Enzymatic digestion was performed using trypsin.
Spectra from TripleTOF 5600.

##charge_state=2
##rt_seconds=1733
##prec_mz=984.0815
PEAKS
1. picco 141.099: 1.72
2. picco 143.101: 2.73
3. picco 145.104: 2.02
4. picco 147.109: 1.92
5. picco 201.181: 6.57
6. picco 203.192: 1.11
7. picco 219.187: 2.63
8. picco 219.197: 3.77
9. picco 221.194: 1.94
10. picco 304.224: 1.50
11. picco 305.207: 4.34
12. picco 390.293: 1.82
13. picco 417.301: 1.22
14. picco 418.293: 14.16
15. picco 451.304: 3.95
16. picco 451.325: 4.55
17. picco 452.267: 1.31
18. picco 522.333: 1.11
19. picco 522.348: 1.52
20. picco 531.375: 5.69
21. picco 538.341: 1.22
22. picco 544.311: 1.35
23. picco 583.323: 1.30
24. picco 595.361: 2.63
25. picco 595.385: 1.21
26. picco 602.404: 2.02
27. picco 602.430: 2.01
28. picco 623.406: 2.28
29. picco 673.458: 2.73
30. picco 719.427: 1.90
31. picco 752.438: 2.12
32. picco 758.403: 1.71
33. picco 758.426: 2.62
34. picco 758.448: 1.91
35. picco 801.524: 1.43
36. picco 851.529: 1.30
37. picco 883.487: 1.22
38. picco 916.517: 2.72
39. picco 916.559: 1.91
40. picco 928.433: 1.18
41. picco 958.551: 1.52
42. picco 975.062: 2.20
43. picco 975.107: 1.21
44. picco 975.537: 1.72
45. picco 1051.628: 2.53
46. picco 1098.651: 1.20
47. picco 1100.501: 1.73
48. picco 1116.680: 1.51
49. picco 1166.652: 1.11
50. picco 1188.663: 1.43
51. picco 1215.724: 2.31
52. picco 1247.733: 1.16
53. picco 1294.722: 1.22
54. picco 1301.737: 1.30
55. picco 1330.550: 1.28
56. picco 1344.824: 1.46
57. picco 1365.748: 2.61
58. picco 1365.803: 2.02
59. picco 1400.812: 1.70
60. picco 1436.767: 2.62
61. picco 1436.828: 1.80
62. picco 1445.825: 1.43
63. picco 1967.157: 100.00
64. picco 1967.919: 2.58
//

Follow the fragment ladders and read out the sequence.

The precursor appears at m/z 984.0815 with charge 2+; its neutral mass is 1966.148 Da.

y ions read from the C-terminal end; the starting point is water plus a proton (19.018):
y1 451.325: +432.307 = K(+304.21)
y2 522.348: +71.023 = A
y3 623.406: +101.058 = T
y4 752.438: +129.032 = E
y ion 1051.628: +299.190 = a gap, left open
y ion 1166.652: +115.024 = D
y ion 1294.722: +128.070 = Q
y ion 1365.748: +71.026 = A
y ion 1436.767: +71.019 = A
Gap from the last y ion to MH+: 530.39 = possibly L/I + L/I, after taking off the terminal +304.21

b fragments, read from the N-terminus, starting with one proton (1.007):
b1 418.293: +417.286 = L/I with the terminal +304.21
b2 531.375: +113.082 = L/I
b3 602.430: +71.055 = A
b4 673.458: +71.028 = A
b5 801.524: +128.066 = Q
b ion 1215.724: +414.200 = a gap, left open
b ion 1445.825: +230.101 = tentatively E + T, or M + V, order unknown
What remains between the final b ion and the whole peptide (MH+, less water)? 503.32 = tentatively A + K(+304.21), order unknown

That gives [+304.2054]-LLAAQD(299.190 Da)ETAK[+304.2054]; these steps do not settle the rest. I and L are not distinguished.

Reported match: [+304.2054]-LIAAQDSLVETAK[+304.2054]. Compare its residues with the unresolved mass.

Gap 299.190 -> SLV (299.185)
The peptide's calculated mass is 1966.156 Da.

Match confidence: almost certain
Fragment ions: {"b1": 418.29, "y1": 451.33, "y2": 522.35, "b2": 531.38, "b3": 602.43, "y3": 623.41, "b4": 673.46, "y4": 752.44, "b5": 801.52, "y5": 851.53, "prec-H2O++": 975.06, "y7": 1051.63, "b8-H2O": 1098.65, "y8": 1166.65, "b9": 1215.72, "y9": 1294.72, "y10": 1365.75, "y11": 1436.77, "b11": 1445.83, "prec": 1967.16}